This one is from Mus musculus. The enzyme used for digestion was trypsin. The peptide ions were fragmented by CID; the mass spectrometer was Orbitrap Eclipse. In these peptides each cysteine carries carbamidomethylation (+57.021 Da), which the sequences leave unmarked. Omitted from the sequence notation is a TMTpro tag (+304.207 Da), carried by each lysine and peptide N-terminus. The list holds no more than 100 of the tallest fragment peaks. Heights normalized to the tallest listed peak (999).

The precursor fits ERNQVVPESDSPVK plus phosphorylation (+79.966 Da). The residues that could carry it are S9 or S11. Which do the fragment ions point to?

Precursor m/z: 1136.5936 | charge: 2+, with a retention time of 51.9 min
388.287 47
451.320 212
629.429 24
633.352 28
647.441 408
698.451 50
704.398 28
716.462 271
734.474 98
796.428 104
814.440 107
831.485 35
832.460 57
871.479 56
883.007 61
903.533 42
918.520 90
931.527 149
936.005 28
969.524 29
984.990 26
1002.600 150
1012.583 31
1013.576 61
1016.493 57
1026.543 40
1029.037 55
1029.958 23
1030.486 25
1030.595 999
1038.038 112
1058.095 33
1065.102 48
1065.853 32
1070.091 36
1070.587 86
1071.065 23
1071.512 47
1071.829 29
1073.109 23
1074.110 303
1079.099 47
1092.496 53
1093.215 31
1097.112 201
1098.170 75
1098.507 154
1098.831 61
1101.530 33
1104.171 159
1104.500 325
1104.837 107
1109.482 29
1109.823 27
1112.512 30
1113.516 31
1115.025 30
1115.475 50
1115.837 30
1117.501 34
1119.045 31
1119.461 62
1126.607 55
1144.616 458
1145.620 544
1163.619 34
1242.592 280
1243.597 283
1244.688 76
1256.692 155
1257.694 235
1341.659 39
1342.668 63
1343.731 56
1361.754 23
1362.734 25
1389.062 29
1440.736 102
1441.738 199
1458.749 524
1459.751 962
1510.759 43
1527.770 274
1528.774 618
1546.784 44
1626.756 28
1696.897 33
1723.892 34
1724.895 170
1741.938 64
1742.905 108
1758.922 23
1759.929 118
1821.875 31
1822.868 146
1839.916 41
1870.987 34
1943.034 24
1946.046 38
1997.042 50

Site assignment: S11 (ERNQVVPESDS(ph)PVK). Ion evidence (b9 at 1343.731 and b10 at 1458.749) fits S11, not S9.

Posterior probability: 0.99
Interpreted peaks: y1 = 451.320 | y3-H2O = 629.429 | y3 = 647.441 | b3 = 704.398 | y4-H3PO4 = 716.462 | y4-H2O = 796.428 | y4 = 814.440 | y5-H3PO4 = 831.485 | b4 = 832.460 | a5 = 903.533 | y6-H3PO4 = 918.520 | b5 = 931.527 | a6 = 1002.600 | b6-H2O = 1012.583 | b6-NH3 = 1013.576 | y6 = 1016.493 | b6 = 1030.595 | y8-H3PO4 = 1144.616 | y8-H3PO4 iso1 = 1145.620 | y8 = 1242.592 | y8 iso1 = 1243.597 | b8 = 1256.692 | b8 iso1 = 1257.694 | y9 = 1341.659 | y9 iso1 = 1342.668 | b9 = 1343.731 | y10 = 1440.736 | b10 = 1458.749 | b11-H3PO4 = 1527.770 | b13-H3PO4 = 1723.892 | b13 = 1821.875